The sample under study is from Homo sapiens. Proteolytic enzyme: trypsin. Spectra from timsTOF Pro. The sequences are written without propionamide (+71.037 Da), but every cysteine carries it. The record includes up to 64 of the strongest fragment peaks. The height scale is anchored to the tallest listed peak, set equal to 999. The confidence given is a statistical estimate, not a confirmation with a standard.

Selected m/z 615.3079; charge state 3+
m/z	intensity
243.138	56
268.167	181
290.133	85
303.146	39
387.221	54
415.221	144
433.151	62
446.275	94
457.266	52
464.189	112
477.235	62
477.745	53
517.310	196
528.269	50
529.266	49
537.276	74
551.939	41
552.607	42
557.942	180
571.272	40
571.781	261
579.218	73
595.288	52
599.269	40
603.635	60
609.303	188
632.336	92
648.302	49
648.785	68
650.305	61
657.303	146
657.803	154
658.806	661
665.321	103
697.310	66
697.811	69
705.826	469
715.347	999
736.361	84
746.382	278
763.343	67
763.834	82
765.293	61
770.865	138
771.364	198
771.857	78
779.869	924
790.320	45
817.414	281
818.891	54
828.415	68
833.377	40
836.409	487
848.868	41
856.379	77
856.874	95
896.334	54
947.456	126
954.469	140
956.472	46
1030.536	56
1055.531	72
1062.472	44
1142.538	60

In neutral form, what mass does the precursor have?
First m/z − 1.00728, then × 3: 1842.902 Da.

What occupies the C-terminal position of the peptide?
Arginine (R)

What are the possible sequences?
1. ATIELCSTHANDASALR	99%

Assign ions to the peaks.
446.275 [y4]; 517.310 [y5]; 632.336 [y6]; 746.382 [y7]; 817.414 [y8]; 954.469 [y9]; 477.745 [y9^2+]; 1055.531 [y10]; 528.269 [y10^2+]; 1142.538 [y11]; 571.781 [y11^2+]; 658.806 [y12^2+]; 715.347 [y13^2+]; 779.869 [y14^2+]; 836.409 [y15^2+]; 557.942 [y15^3+]; 415.221 [b4]; 770.865 [y14-H2O^2+]; 268.167 [b3-H2O]; 771.364 [b7-H2O]; 387.221 [a4]; 609.303 [precursor-H2O^3+]; 457.266 [internal TIEL]